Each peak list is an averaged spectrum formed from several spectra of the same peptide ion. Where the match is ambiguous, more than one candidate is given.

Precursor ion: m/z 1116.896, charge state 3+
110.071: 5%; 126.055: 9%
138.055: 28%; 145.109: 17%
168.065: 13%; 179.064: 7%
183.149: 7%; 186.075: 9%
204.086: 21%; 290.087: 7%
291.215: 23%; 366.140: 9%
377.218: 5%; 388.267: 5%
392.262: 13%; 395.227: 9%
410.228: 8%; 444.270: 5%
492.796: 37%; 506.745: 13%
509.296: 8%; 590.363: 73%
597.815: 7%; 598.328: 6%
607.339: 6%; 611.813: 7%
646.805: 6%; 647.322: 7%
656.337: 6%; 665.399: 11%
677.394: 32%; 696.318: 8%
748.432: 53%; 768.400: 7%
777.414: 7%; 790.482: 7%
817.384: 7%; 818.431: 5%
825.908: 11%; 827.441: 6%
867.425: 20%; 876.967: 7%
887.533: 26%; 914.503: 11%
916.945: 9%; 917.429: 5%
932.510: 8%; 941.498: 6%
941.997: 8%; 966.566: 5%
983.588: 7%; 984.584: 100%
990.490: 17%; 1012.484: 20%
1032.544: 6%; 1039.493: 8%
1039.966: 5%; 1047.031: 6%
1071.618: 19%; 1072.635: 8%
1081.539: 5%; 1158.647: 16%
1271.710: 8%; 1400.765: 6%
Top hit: [iTRAQ4plex]-HQVRT[Phospho]PS[Phospho]PLALEDTVELSSPPLSPTTK[iTRAQ4plex], 99%
Elemental formula: C135[13C]6H236N36[15N]2O51P2
Intensity explained: 67%
Residues the ladder does not order: H1-Q2, T5-A10, L11-E12, D13-V15, E16-L17, P24-T25
Peak labels: y1 at 291.215 | y2 at 392.262 | y4 at 590.363 | y5 at 677.394 | y6 at 790.482 | y7 at 887.533 | y7++ at 444.270 | y8 at 984.584 | y8++ at 492.796 | y9 at 1071.618 | y10 at 1158.647 | y12 at 1400.765 | b2 at 410.228 | b3 at 509.296 | b4 at 665.399 | b10++ at 696.318 | b12++ at 817.384 | y8-H2O at 966.566 | b5-H3PO4 at 748.432 | b7-H3PO4 at 1012.484 | b7-H3PO4++ at 506.745 | b9-H3PO4++ at 611.813 | b12-H3PO4++ at 768.400 | b13-H3PO4++ at 825.908 | b16-H3PO4++ at 990.490 | b17-H3PO4++ at 1047.031 | SPPL internal at 395.227 | Imm-H at 110.071 | cleaved tag at 145.109 | y9 M+1 at 1072.635

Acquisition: The sample was taken from Mus musculus. Peptide fragmentation: HCD.